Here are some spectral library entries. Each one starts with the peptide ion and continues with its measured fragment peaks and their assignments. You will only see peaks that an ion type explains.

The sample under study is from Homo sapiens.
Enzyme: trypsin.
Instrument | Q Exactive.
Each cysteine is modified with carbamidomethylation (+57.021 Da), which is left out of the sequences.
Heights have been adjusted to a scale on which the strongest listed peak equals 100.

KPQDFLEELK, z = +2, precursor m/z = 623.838
[101.071, 20%] [immonium Q]
[101.108, 16%] [a1]
[102.055, 33%] [immonium E]
[120.081, 84%] [immonium F]
[129.102, 100%] [y1-H2O]
[130.086, 60%] [y1-NH3]
[147.113, 83%] [y1]
[209.128, 10%] [b2-NH3]
[226.155, 14%] [b2]
[260.197, 35%] [y2]
[336.203, 5%] [b3-H2O]
[341.145, 29%] [int. PQD]
[371.228, 8%] [y3-H2O]
[372.176, 10%] [int. LEE]
[389.239, 9%] [y3]
[391.160, 8%] [int. QDF]
[488.213, 19%] [int. PQDF]
[559.789, 8%] [y9^2+]
[560.291, 10%] [y9^2+ iso1]
[601.297, 11%] [int. PQDFL]
[729.394, 15%] [b6]
[730.337, 8%] [int. PQDFLE]
[858.438, 14%] [b7]
[893.456, 15%] [y7]
[987.478, 15%] [b8]
[1004.489, 8%] [y8-NH3]
[1021.514, 11%] [y8]
[1118.576, 20%] [y9]
Probability: 0.99